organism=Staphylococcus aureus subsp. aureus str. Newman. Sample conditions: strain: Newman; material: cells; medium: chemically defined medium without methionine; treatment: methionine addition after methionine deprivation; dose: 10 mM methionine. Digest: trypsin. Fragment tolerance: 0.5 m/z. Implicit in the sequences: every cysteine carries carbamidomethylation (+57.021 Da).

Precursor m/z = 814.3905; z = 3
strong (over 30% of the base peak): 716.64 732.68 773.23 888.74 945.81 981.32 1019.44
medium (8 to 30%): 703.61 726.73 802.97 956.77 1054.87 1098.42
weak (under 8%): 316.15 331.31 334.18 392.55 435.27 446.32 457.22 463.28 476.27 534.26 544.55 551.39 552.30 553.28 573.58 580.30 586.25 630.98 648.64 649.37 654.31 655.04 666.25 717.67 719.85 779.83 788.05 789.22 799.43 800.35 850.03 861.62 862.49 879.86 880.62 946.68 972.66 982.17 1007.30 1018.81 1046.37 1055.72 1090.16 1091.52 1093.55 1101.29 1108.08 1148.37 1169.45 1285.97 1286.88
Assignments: 331.31: y2+ +RR | 586.25: y10++ | 716.64: y12++ +PY | 888.74: y15++ +CAL | 945.81: y16++ +N | 981.32: y17++ +A | 1054.87: y18++ +F | 703.61: y18+++ | 1098.42: y19++ +S | 732.68: y19+++ | 334.18: b3+ +DMS | 552.30: b5+ +FA | 666.25: b6+ +N | 316.15: b3-H2O+ | 726.73: y19-H2O+++ or y19-NH3+++ | 773.23: y6+ or y13++
Best candidate: DMSFANCALPYVIGEVVEDRR (prob. 99%)
Modifications: only the fixed ones | Formula: C105H165N29O34S2 | Precursor mass error: -0.8 ppm | Matched intensity: 70% | Bond coverage: 8 of 20 | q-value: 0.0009 | Source protein: Coenzyme A disulfide reductase (cdr, A6QFI1) | Species: Staphylococcus aureus | Precursor neutral mass: 2440.150 Da